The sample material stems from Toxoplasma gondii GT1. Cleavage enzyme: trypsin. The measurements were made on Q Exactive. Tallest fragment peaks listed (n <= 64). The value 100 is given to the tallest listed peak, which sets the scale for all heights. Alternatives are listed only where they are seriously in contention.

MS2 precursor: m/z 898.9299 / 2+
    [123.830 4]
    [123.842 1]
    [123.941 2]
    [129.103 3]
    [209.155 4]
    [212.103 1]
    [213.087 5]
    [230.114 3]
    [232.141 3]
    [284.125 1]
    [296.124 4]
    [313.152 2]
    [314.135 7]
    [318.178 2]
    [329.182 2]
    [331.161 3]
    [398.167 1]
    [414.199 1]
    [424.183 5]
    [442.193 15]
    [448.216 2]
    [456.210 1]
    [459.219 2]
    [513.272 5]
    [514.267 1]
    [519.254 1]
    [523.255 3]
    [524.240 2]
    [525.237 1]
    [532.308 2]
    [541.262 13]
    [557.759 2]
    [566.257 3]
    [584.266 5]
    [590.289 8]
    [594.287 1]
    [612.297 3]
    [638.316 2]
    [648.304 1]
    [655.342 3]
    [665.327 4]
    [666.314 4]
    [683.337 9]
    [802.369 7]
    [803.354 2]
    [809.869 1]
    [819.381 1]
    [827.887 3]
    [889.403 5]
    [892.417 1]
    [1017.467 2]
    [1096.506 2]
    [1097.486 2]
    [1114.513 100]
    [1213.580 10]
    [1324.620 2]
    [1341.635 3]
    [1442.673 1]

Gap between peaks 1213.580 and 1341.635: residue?
The spacing comes out at 128.055. That corresponds to glutamine (Q), residue mass 128.059.

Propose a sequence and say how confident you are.
AAPDTQVPQSPDAASEGR (99%)

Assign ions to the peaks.
| m/z | ion |
|---|---|
| 212.103 | internal-TQ-H2O |
| 213.087 | internal-PD |
| 230.114 | internal-TQ |
| 232.141 | y2 |
| 284.125 | internal-APD |
| 296.124 | internal-PDT-H2O |
| 313.152 | internal-PQS |
| 314.135 | internal-PDT |
| 329.182 | internal-TQV |
| 442.193 | internal-PDTQ |
| 448.216 | y4 |
| 456.210 | b5 |
| 519.254 | y5 |
| 541.262 | internal-PDTQV |
| 557.759 | y11(2+) |
| 566.257 | b6-H2O |
| 584.266 | b6 |
| 590.289 | y6 |
| 638.316 | internal-PDTQVP |
| 655.342 | a7 |
| 665.327 | b7-H2O |
| 666.314 | b7-NH3 |
| 683.337 | b7 |
| 802.369 | y8 |
| 819.381 | y16-NH3(2+) |
| 827.887 | y16(2+) |
| 889.403 | y9 |
| 1017.467 | y10 |
| 1096.506 | y11-H2O |
| 1097.486 | y11-NH3 |
| 1114.513 | y11 |
| 1213.580 | y12 |
| 1324.620 | y13-NH3 |
| 1341.635 | y13 |

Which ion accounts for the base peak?
At m/z 1114.513 the ion is y11, which denotes the last 11 residues (PQSPDAASEGR), charge 1+.